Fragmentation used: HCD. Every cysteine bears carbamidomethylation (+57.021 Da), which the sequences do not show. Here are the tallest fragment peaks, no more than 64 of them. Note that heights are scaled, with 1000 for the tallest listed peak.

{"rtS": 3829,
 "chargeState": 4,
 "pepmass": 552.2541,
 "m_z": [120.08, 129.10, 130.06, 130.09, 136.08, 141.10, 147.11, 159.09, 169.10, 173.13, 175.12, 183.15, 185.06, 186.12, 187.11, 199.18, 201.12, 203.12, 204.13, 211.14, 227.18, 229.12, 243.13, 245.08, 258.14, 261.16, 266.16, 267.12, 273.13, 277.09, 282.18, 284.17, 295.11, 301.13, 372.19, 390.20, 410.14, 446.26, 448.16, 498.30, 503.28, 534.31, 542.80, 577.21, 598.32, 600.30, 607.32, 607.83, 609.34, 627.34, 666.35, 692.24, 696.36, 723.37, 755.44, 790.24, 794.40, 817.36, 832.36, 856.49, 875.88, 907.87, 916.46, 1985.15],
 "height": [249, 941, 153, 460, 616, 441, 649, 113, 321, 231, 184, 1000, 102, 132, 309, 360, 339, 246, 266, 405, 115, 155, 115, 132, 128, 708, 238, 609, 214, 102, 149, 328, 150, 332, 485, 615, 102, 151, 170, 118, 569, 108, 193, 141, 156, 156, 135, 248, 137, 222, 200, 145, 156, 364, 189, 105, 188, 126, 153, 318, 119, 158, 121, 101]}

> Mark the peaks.
- y1 +K, 147.11
- y2 +H, 284.17
- y4 +TL, 498.30
- y5 +E, 627.34
- y6 +K, 755.44
- y7 +T, 856.49
- y9++ +DL, 542.80
- y10++ +E, 607.32
- b2 +NW, 301.13
- b3 +M(+15.99), 448.16
- b4 +E, 577.21
- b5 +D, 692.24
- y1-H2O, 129.10
- y1-NH3, 130.09
- y2-H2O, 266.16
- y5-H2O, 609.34
- y10-H2O++, 598.32
- a2, 273.13
- imm W, 159.09

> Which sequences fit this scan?
NWM(+15.99)EDSDVEDLTKETLHK
Posterior probability: 0.99
Runners-up: n/a

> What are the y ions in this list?
y1, y2, y4, y5, y6, y7, y9 and y10.

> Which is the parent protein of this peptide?
Legumain (LGMN, Q99538), residues 236 to 253.

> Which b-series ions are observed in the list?
b2, b3, b4 and b5.